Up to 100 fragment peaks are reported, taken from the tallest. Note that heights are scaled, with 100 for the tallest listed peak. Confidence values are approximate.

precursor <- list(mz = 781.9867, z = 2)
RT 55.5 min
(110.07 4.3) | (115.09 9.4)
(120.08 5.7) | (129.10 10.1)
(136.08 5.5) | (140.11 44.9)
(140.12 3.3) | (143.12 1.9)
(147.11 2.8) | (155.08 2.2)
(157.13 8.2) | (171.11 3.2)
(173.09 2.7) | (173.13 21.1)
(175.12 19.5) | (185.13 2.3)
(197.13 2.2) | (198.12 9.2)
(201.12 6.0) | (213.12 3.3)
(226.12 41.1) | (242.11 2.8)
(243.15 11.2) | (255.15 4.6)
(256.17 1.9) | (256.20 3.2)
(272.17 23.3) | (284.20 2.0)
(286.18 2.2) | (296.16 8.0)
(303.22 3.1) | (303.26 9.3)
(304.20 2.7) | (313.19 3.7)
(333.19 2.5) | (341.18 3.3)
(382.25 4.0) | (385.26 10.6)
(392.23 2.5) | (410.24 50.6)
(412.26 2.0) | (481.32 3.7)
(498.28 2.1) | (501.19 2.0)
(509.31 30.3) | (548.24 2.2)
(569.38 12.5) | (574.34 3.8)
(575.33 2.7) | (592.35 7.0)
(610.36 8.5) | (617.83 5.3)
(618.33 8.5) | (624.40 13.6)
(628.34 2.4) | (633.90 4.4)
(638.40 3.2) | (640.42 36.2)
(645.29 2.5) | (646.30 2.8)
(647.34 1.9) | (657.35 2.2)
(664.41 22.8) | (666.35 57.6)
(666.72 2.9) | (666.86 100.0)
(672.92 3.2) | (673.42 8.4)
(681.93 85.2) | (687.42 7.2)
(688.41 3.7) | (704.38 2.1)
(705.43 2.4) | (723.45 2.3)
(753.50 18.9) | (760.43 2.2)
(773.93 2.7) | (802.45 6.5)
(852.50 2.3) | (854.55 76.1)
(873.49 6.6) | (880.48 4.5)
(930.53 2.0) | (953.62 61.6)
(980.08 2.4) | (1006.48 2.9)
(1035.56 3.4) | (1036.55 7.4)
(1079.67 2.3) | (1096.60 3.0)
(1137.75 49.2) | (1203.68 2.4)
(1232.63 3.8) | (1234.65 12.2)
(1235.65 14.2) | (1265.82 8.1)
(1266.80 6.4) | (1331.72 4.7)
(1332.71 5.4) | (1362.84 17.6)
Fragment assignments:
internal-IA-CO: 157.13
a2: 173.13
y1: 175.12
internal-IA: 185.13
internal-VP: 197.13
internal-PQ-CO: 198.12
b2: 201.12
internal-PQ: 226.12
y2-NH3: 255.15
internal-K(prop)V-CO: 256.20
y2: 272.17
internal-K(prop)V: 284.20
internal-TIA: 286.18
internal-QK(prop): 313.19
y3: 385.26
internal-PQK(prop): 410.24
internal-QK(prop)V: 412.26
internal-VPQK(prop): 509.31
y4: 569.38
b5-H2O: 592.35
b5: 610.36
y10-H2O++: 624.40
y5: 640.42
y11-H2O++: 672.92
y11-NH3++: 673.42
y11++: 681.93
internal-PQK(prop)VTI: 723.45
y6: 753.50
y7: 854.55
y8: 953.62
y9: 1137.75
y11: 1362.84
Candidate peptides:
1. TVPQK(prop)VTIAK(prop)IPR (probable)
Share of listed intensity explained: 56% | Cleavages seen: 10 of 12 | From protein: Density-regulated protein (DENR, O43583) | Protein positions: 110-122 | Precursor neutral mass: 1561.959 Da

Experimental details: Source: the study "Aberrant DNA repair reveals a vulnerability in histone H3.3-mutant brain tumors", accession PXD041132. organism=Homo sapiens. The sample: strain: U2OS; material: cells (histone gel bands from total extract). Proteins were cut into peptides with trypsin. The spectra come from Q Exactive HF, and fragmentation was by HCD.